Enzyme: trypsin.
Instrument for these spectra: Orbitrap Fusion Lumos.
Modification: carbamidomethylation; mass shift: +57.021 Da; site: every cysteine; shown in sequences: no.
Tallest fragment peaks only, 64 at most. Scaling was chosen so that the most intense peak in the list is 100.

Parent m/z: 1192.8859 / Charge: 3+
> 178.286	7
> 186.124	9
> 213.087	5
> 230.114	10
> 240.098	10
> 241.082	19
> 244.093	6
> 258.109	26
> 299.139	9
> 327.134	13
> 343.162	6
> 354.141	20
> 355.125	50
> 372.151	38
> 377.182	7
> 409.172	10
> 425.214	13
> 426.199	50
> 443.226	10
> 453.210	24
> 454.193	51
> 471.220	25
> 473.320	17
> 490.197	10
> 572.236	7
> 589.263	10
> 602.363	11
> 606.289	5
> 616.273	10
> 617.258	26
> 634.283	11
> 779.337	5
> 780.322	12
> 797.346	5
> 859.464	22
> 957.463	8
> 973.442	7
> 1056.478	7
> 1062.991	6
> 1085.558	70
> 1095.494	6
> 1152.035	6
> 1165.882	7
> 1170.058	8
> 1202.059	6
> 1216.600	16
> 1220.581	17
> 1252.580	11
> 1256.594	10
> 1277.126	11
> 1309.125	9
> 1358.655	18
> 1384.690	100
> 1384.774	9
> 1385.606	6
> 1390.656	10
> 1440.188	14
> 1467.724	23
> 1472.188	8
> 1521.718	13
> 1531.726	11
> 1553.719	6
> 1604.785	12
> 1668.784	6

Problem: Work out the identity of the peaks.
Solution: 473.320: y(4) | 602.363: y(5) +E | 859.464: y(8) +GAE | 1085.558: y(10) +PE | 1216.600: y(11) +M | 1384.690: y(13) +PA | 1531.726: y(14) +M(+15.99) | 1668.784: y(15) +H | 973.442: y(17)(2+) +NY | 1202.059: y(21)(2+) | 1252.580: y(22)(2+) +T | 1309.125: y(23)(2+) +I | 1390.656: y(24)(2+) +Y | 1472.188: y(25)(2+) +Y | 1553.719: y(26)(2+) +Y | 258.109: b(2) +QE | 372.151: b(3) +N | 471.220: b(4) +V | 634.283: b(5) +Y | 797.346: b(6) +Y | 1467.724: y(14)-CH4SO | 1604.785: y(15)-CH4SO | 1170.058: y(21)-CH4SO(2+) | 1220.581: y(22)-CH4SO(2+) | 1277.126: y(23)-CH4SO(2+) | 1358.655: y(24)-CH4SO(2+) | 1440.188: y(25)-CH4SO(2+) | 1521.718: y(26)-CH4SO(2+) | 240.098: b(2)-H2O | 241.082: b(2)-NH3 | 354.141: b(3)-H2O | 355.125: b(3)-NH3 | 453.210: b(4)-H2O | 454.193: b(4)-NH3 | 616.273: b(5)-H2O | 617.258: b(5)-NH3 | 779.337: b(6)-H2O | 780.322: b(6)-NH3 | 230.114: a(2) | 443.226: a(4) | 606.289: a(5) | 244.093: internal-EN | 299.139: internal-YY-CO | 327.134: internal-YY | 343.162: internal-ENV | 377.182: internal-NVY | 490.197: internal-YYY | 589.263: internal-VYYY

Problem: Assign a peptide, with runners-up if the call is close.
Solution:
1) QENVYYYITTLNENYHM(+15.99)PAMPEGAEEGIRK (99%)